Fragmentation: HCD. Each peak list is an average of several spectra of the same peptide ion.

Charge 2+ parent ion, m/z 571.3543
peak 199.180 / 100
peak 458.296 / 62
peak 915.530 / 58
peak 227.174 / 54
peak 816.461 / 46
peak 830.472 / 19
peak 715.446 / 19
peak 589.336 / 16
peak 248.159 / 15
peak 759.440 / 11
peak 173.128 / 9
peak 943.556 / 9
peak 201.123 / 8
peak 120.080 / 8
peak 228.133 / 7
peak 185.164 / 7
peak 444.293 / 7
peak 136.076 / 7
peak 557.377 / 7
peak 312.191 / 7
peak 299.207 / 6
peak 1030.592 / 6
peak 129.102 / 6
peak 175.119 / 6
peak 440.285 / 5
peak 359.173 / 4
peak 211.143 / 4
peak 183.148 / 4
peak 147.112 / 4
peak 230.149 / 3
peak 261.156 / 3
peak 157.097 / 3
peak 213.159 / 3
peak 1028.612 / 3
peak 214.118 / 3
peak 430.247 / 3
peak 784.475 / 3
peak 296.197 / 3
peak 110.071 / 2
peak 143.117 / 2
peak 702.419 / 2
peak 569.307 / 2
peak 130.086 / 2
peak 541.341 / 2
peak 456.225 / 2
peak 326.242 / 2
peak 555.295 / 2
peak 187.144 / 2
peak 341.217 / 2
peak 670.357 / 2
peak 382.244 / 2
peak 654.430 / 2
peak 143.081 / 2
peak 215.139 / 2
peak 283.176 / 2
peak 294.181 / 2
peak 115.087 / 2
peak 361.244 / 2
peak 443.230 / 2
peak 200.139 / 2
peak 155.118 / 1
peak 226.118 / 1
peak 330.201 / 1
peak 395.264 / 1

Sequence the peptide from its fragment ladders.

The precursor has m/z 571.3543 and charge 2+, which gives a neutral mass of 1140.694 Da.

y series | from C-terminus | start H2O + H+ (19.018):
y1 147.112: +128.094 = K
y2 248.159: +101.047 = T
y3 361.244: +113.085 = L/I
y4 458.296: +97.052 = P
y5 589.336: +131.040 = M
y6 702.419: +113.083 = L/I
y7 759.440: +57.021 = G
y8 816.461: +57.021 = G
y9 915.530: +99.069 = V
y10 1028.612: +113.082 = L/I
Going from the last y ion to the whole peptide (MH+): 113.09 = L/I

b fragments, read from the N-terminus, starting with one proton (1.007):
b2 227.174: +226.167 = a mass that would fit L/I + L/I
b3 326.242: +99.068 = V
b? 440.285: +114.043 = a mass that would fit N, or G + G

IIVGGIMPITK is the matched peptide, and its calculated mass is 1140.694 Da. Telling L from I takes more than these masses.

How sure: almost certain
Fragment assignments:
147.112	y1
248.159	y2
361.244	y3
458.296	y4
589.336	y5
702.419	y6
759.440	y7
816.461	y8
915.530	y9
1028.612	y10
227.174	b2
326.242	b3
440.285	b5
129.102	y1-H2O
130.086	y1-NH3
230.149	y2-H2O
199.180	a2
157.097	int VG
183.148	int PI-CO
185.164	int IV-CO
187.144	int IT-CO
211.143	int PI
213.159	int IV
214.118	int VGG
215.139	int IT
228.133	int GGI
294.181	int PIT-H2O
312.191	int PIT
359.173	int GGIM
443.230	int MPIT